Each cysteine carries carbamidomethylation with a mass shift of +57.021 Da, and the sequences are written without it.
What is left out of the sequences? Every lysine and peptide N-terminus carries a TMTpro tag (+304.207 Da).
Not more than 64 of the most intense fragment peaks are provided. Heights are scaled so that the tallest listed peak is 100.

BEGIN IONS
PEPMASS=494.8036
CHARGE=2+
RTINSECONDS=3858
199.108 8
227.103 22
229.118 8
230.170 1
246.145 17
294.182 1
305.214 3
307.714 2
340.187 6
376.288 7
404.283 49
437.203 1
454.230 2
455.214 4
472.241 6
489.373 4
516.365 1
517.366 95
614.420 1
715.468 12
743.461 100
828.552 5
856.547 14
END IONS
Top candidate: LVPEAVG
ID confidence: 70%
Other contenders: anything else (confidence 30%)
Observed mass: 987.593 Da
Annotated peaks:
- b4, 743.461
- b2, 517.366
- internal PE, 227.103
- y3, 246.145
- a4, 715.468
- internal PE-CO, 199.108
- y5, 472.241
- a2, 489.373
- whole tag, 305.214
- y5-H2O, 454.230
- b3, 614.420

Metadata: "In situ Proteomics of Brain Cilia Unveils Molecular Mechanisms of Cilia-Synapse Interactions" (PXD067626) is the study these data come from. Sample organism: Mus musculus. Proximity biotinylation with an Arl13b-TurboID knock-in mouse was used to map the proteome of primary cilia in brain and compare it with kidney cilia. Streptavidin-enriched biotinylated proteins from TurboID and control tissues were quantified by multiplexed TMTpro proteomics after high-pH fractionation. Experimental condition: extract: streptavidin-enriched biotinylated proteins; fraction: fraction 4. Proteolytic enzyme: trypsin. Fragment ions were generated by HCD.